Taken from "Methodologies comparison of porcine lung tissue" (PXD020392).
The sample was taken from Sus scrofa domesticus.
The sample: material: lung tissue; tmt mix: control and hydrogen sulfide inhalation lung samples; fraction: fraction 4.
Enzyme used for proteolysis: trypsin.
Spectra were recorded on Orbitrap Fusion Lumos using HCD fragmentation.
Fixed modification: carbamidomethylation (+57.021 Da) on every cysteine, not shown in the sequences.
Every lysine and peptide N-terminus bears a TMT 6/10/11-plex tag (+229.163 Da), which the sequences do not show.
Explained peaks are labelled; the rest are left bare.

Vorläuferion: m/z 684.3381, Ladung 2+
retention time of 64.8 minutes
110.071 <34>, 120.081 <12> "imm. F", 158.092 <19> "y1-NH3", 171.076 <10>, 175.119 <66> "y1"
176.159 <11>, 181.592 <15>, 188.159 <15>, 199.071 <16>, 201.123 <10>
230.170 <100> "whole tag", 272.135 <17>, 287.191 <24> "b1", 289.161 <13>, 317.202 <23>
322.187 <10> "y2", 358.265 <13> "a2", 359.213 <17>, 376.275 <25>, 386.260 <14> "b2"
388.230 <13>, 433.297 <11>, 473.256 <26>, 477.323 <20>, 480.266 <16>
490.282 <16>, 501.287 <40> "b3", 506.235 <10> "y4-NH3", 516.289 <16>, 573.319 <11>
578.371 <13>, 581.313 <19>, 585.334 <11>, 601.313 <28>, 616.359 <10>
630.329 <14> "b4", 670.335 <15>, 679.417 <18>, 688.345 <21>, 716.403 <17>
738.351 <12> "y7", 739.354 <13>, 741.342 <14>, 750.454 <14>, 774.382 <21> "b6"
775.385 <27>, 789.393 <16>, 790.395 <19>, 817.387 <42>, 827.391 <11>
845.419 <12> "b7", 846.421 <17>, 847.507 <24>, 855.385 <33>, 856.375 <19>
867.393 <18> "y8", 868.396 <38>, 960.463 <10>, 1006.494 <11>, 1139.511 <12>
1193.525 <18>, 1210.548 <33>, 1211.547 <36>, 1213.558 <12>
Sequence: GVDESGANSFR (0.90)
Chemical formula: C54[13C]4H91N16[15N]O21 | Cleavages seen: 8 of 10 | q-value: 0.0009 | Order not shown by the fragments: S5-G6, N8-S9
Probable second peptide in the scan: SYTCNVNHPATTTK/3 at m/z 684.69, with y1 376.28, y2 477.32, b2 480.27, y3 578.37, b3 581.31, y4 679.42, b4 741.34, y5 750.45, y6 847.51, b5 855.39